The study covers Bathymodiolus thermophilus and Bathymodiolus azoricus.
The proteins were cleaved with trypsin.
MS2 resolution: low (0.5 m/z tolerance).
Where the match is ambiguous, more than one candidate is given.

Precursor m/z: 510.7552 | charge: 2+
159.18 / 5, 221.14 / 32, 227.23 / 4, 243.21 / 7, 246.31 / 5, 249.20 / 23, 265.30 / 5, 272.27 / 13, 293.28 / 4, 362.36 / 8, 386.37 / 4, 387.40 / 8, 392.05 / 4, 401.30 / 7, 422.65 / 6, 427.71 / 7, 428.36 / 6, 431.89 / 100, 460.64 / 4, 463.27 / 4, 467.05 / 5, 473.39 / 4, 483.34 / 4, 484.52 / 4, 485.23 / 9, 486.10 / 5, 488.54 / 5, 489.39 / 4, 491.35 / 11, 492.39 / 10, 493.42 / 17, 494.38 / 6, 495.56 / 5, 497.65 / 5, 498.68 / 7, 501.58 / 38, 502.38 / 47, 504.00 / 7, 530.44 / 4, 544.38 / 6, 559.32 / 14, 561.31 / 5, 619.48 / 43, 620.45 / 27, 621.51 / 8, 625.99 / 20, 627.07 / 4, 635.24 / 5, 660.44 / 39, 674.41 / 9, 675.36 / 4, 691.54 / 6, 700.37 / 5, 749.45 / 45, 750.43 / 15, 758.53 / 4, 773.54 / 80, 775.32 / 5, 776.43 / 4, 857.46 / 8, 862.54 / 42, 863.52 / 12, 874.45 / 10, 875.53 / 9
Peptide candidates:
  SALEENMVK (prob. 99%)
Mass error: +0.1 ppm
Intensity explained: 37%
Backbone bonds with an ion: 6 of 8
Fragment annotation:
159.18  b_2
246.31  y_2
272.27  b_3
401.30  b_4
431.89  y_7(2+)
473.39  y_4-18
491.35  y_4
501.58  parent-18(2+)
530.44  b_5
749.45  y_6
750.43  y_6 iso1
775.32  b_7
857.46  b_8-17
862.54  y_7
863.52  y_7 iso1
874.45  b_8